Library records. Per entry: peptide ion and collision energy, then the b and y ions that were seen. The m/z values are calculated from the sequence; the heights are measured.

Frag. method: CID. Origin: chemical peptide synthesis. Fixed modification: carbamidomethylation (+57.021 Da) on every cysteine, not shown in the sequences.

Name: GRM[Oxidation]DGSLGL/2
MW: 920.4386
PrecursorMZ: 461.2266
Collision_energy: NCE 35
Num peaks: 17
132.102 2 y1+
189.123 43 y2+
214.130 1 b2+
267.110 1 b5++
302.207 12 y3+
361.165 2 b3+
367.169 6 b7++
389.239 2 y4+
395.679 39 b8++
446.261 2 y5+
476.192 3 b4+
533.214 5 b5+
561.288 1 y6+
620.246 23 b6+
708.323 1 y7+
733.330 100 b7+
790.351 29 b8+

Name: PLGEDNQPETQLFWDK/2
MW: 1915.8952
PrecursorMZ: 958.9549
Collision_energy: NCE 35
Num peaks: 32
268.166 1 b3+
397.208 3 b4+
448.219 12 y3+
512.235 13 b5+
582.290 1 y9++
595.287 15 y4+
626.278 3 b6+
646.320 1 y10++
703.341 1 y11++
708.372 10 y5+
754.337 15 b7+
825.376 1 y13++
836.430 4 y6+
851.389 1 b8+
853.886 4 y14++
910.429 3 y15++
937.478 10 y7+
980.432 3 b9+
1066.520 2 y8+
1081.480 2 b10+
1163.573 100 y9+
1209.538 5 b11+
1291.632 6 y10+
1322.622 8 b12+
1405.675 20 y11+
1469.691 9 b13+
1520.702 8 y12+
1649.744 1 y13+
1655.770 3 b14+
1706.766 5 y14+
1770.797 5 b15+
1819.850 1 y15+

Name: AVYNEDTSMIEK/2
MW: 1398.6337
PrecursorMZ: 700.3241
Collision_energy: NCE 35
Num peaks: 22
276.155 6 y2+
334.176 4 b3+
389.239 9 y3+
412.197 1 y7++
448.219 3 b4+
520.280 7 y4+
533.740 1 y9++
577.262 9 b5+
607.312 15 y5+
615.271 100 y10++
664.806 4 y11++
708.360 9 y6+
793.336 3 b7+
823.387 31 y7+
880.368 2 b8+
952.429 21 y8+
1011.409 3 b9+
1066.472 24 y9+
1124.493 6 b10+
1229.535 21 y10+
1253.535 4 b11+
1328.604 1 y11+

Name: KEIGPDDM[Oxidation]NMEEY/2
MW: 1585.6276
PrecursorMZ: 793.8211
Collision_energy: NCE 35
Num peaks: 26
258.145 2 b2+
311.124 4 y2+
371.229 14 b3+
378.182 1 b7++
428.250 5 b4+
440.166 3 y3+
508.721 2 b9++
525.303 1 b5+
571.207 2 y4+
574.242 3 b10++
638.763 15 b11++
640.330 10 b6+
685.250 15 y5+
703.284 100 b12++
755.357 9 b7+
832.285 6 y6+
902.392 7 b8+
947.312 5 y7+
1016.435 7 b9+
1062.339 1 y8+
1147.476 28 b10+
1159.392 8 y9+
1216.413 26 y10+
1276.518 40 b11+
1329.497 8 y11+
1405.561 3 b12+